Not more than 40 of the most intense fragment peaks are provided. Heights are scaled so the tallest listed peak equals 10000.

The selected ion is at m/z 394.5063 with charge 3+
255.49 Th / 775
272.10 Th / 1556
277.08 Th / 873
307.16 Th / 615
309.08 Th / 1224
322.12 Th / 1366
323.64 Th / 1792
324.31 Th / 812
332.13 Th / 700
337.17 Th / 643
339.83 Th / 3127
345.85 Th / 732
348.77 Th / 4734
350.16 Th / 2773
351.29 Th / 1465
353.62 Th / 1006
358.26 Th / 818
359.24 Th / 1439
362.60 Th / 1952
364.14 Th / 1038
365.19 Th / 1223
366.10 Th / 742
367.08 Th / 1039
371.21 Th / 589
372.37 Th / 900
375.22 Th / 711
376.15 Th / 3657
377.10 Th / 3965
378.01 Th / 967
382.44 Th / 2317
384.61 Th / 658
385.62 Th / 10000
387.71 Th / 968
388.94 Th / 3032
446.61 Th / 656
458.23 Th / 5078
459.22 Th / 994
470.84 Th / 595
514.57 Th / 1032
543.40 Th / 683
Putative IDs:
#1 EHM(+15.99)FYGEPR - 80%
Measured neutral mass: 1180.497 Da
Peak identities:
mz,ion
272.10,y(2)
384.61,y(6)++
362.60,b(5)++
458.23,y(4) or y(7)++

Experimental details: Species of origin: Homo sapiens. The protease used was trypsin. Mass spectrometer: LTQ Orbitrap Velos. Fragmentation method: CID. MS2 resolution: low (0.5 m/z tolerance).